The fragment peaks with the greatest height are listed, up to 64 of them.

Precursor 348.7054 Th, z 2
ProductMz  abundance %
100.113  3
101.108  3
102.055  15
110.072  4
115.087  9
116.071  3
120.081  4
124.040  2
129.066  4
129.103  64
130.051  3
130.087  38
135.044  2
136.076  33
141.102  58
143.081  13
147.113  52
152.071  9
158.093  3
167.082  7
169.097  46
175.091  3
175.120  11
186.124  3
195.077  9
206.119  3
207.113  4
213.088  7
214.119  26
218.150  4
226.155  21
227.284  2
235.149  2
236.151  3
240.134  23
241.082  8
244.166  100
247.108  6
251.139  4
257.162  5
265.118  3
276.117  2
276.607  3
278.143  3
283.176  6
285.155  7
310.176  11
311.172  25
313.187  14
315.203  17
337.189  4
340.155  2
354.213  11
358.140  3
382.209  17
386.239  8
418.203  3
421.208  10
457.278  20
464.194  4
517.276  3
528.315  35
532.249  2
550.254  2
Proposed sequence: APAAAAPK
Match confidence: strong, 95%
Elemental formula: C31H53N9O9
Theoretical neutral mass: 695.3966 Da
Cleavages seen: 7 of 7
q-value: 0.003
Protein: Large ribosomal subunit protein eL22 (RpL22, P50887)
Precursor neutral mass: 695.396 Da
Order taken from the database: none
Peak identities: y1 147.113; y2 244.166; y3 315.203; y4 386.239; y5 457.278; y6 528.315; y7++ 313.187; b2 169.097; b3 240.134; b4 311.172; b5 382.209; y1-H2O 129.103; y1-NH3 130.087; y2-H2O 226.155; a2 141.102; a4 283.176; a5 354.213; internal AA-CO 115.087; internal AA 143.081; internal AAA 214.119; internal AAAA 285.155; immonium K 101.108

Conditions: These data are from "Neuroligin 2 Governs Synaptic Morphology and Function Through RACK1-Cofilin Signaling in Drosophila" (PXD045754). The analysed material came from Drosophila melanogaster. Sample details: extract: affinity pull-down. Proteolysis: trypsin. Fragmentation by HCD; spectra measured on Q Exactive.